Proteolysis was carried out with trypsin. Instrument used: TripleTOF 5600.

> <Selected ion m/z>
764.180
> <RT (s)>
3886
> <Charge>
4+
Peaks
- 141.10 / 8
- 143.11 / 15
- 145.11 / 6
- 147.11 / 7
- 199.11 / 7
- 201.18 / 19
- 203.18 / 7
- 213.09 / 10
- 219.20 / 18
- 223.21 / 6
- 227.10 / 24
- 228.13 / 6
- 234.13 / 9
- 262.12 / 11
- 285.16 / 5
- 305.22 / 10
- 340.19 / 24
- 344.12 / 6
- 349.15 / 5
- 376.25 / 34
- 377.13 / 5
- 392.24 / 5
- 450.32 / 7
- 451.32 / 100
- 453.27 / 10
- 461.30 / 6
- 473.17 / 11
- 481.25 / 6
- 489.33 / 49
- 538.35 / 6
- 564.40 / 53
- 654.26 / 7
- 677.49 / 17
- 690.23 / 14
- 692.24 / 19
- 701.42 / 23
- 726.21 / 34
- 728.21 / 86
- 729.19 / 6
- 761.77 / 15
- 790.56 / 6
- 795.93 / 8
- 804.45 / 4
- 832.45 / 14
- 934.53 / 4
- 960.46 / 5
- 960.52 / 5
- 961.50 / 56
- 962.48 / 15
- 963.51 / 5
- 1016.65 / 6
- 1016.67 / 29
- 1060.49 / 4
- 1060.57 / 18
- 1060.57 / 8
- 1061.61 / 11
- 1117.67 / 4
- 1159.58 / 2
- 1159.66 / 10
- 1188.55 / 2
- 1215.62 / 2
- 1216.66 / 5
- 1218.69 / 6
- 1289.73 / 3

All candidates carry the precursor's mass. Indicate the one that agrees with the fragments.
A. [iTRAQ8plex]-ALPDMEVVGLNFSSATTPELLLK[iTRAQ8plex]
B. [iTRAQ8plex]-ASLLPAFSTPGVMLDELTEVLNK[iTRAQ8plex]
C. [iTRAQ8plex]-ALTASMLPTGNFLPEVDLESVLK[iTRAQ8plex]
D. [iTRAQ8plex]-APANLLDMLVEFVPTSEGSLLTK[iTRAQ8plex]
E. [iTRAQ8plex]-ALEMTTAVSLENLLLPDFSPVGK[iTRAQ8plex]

The answer is A.

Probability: 0.99
Matched peaks: 227.10 -> int. PE, 228.13 -> int. LN, 262.12 -> int. NF, 349.15 -> int. NFS, 376.25 -> b1, 451.32 -> y1, 453.27 -> int. PELL, 473.17 -> int. PDME, 489.33 -> b2, 564.40 -> y2, 677.49 -> y3, 701.42 -> b4, 790.56 -> y4, 832.45 -> b5, 961.50 -> b6, 1016.67 -> y6, 1060.57 -> b7, 1216.66 -> b9